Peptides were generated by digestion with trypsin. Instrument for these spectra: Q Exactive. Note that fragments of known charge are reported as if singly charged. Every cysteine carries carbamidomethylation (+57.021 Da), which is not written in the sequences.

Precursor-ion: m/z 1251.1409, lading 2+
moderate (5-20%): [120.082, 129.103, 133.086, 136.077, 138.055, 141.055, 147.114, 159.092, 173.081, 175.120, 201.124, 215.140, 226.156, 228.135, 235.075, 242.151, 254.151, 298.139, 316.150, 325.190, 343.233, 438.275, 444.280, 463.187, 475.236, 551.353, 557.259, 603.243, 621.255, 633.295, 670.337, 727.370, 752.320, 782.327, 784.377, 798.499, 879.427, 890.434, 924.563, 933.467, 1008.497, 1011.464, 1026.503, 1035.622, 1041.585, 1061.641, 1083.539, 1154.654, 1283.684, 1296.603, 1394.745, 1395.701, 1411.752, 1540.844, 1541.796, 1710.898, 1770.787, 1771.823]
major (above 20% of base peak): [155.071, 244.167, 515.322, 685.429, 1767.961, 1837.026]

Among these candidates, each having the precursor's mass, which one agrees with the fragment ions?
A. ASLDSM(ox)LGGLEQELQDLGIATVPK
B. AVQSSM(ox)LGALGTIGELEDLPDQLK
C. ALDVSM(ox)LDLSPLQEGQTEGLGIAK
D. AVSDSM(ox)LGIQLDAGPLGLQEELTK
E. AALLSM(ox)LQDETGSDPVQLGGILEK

Select A (ASLDSM(ox)LGGLEQELQDLGIATVPK).

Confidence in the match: 0.99
Peak identities:
y(1)	147.114
y(2)	244.167
y(3)	343.233
y(4)	444.280
y(5)	515.322
y(7)	685.429
y(8)	798.499
y(10)	1041.585
y(13)	1411.752
y(14)	1540.844
y(16)	1710.898
y(17)	1767.961
b(6)	621.255
y(1)-H2O	129.103
y(2)-H2O	226.156
y(13)-NH3	1394.745
b(3)-H2O	254.151
b(6)-CH4SO	557.259
b(6)-H2O	603.243
b(7)-CH4SO	670.337
b(11)-CH4SO	1026.503
LGG internal	228.135
GIA internal	242.151
SLD-H2O internal	298.139
SLD internal	316.150
LDSM(ox) internal	463.187